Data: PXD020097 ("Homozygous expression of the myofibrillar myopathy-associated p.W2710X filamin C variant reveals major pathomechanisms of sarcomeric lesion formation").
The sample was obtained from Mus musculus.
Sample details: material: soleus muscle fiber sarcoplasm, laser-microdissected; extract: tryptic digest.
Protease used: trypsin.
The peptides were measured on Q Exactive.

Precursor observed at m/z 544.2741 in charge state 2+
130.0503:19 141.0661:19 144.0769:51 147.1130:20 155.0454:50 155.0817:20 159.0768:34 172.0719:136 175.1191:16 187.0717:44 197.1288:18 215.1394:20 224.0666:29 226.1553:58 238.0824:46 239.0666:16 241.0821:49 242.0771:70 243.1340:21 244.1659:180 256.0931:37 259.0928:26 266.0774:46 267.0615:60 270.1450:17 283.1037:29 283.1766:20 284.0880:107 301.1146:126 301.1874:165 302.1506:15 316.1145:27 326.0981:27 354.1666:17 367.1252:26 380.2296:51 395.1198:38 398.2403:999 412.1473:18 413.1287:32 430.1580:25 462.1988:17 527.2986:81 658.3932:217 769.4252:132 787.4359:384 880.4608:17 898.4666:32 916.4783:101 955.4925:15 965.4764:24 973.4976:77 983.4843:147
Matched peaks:
147.1130: y(1) +K
244.1659: y(2) +P
301.1874: y(3) +G
398.2403: y(4) +P
658.3932: y(6) +IF
787.4359: y(7) +E
916.4783: y(8) +E
973.4976: y(9) +G
172.0719: b(2) +NG
301.1146: b(3) +E
430.1580: b(4) +E
226.1553: y(2)-18
283.1766: y(3)-18
380.2296: y(4)-18
769.4252: y(7)-18
898.4666: y(8)-18
955.4925: y(9)-18
155.0454: b(2)-17
283.1037: b(3)-18
284.0880: b(3)-17
412.1473: b(4)-18
413.1287: b(4)-17
144.0769: a(2)
155.0817: internal PG
159.0768: internal GE-28
187.0717: internal GE
215.1394: internal EI-28
241.0821: internal EE-18
243.1340: internal EI
259.0928: internal EE
302.1506: internal FPG
316.1145: internal GEE
What it could be: {"NGEEIFPGPK": "very strong"}
Precursor mass error: -0.9 ppm; Intensity explained: 81%; Bonds covered: 8 of 9; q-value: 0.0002; Species: Mus musculus; Neutral mass: 1086.534 Da; Residues the ladder does not order: I5-F6